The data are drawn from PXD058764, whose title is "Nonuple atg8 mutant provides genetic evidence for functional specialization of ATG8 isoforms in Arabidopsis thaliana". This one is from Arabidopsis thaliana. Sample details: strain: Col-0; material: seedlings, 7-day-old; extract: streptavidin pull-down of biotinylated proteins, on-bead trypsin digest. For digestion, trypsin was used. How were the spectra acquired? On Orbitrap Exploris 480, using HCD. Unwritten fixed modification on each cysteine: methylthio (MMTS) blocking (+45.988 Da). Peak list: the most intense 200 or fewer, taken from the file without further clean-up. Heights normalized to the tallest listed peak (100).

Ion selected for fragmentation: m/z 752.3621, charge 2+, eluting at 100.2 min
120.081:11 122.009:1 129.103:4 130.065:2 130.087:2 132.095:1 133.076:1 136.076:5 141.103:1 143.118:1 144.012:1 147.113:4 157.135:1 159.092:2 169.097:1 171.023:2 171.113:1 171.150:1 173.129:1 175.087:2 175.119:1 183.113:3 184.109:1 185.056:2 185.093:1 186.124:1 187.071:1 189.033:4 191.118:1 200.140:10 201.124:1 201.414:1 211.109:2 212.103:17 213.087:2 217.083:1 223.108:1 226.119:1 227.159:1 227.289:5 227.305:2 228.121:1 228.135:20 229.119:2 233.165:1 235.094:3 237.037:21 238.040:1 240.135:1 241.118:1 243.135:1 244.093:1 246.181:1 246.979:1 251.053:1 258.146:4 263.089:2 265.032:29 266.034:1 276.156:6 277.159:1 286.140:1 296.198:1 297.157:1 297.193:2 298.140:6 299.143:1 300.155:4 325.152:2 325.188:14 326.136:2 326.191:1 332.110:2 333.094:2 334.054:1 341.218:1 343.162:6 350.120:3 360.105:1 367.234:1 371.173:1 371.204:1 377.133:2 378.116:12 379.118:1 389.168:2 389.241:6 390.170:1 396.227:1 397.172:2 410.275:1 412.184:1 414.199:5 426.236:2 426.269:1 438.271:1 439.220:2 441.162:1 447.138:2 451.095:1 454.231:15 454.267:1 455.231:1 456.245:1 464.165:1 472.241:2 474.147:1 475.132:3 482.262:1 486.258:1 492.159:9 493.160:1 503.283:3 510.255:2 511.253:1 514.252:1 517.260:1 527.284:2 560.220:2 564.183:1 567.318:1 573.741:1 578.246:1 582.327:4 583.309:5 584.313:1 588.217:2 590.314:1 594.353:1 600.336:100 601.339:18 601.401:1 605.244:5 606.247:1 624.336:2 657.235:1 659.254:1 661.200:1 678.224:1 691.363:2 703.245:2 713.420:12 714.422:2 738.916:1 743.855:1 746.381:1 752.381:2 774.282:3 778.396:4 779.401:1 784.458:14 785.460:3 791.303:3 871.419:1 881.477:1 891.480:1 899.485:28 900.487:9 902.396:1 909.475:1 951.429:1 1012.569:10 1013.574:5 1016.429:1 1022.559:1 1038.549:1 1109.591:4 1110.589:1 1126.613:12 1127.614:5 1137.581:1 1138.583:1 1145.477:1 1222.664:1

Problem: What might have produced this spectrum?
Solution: {"DCINLDAIPNIEK": 0.99}

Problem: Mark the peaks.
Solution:
y1-H2O	129.103
y1-NH3	130.087
y1	147.113
PN-CO internal	184.109
DA internal	187.071
IN-CO internal	200.140
LD-CO internal	201.124
PN internal	212.103
IN internal	228.135
LD internal	229.119
CI-CO internal	235.094
a2	237.037
a2 isotope	238.040
IE internal	243.135
y2-H2O	258.146
CI internal	263.089
b2	265.032
b2 isotope	266.034
y2	276.156
y2 isotope	277.159
LDA internal	300.155
IPN internal	325.188
IPN internal isotope	326.191
INL internal	341.218
NLD internal	343.162
a3	350.120
b3-H2O	360.105
CIN internal	377.133
b3	378.116
b3 isotope	379.118
y3	389.241
AIPN internal	396.227
NLDA internal	414.199
IPNI internal	438.271
PNIE internal	454.231
PNIE internal isotope	455.231
INLD internal	456.245
a4	464.165
b4-H2O	474.147
b4-NH3	475.132
y4-NH3	486.258
b4	492.159
b4 isotope	493.160
y4	503.283
y5-H2O	582.327
y5-NH3	583.309
y5-NH3 isotope	584.313
b5-NH3	588.217
y5	600.336
y5 isotope	601.339
b5	605.244
b5 isotope	606.247
b6-NH3	703.245
y6	713.420
y6 isotope	714.422
parent-NH3(2+)	743.855
b7-NH3	774.282
y7	784.458
y7 isotope	785.460
b7	791.303
y8-H2O	881.477
y8	899.485
y8 isotope	900.487
y9	1012.569
y9 isotope	1013.574
y10-NH3	1109.591
y10-NH3 isotope	1110.589
y10	1126.613
y10 isotope	1127.614
y11-NH3	1222.664

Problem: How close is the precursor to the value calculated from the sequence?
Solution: The computed m/z is 752.3627; the error is therefore -0.8 ppm.

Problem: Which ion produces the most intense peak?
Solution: The ion observed at m/z 600.336 is y5. It represents the last 5 residues (PNIEK), charge 1+.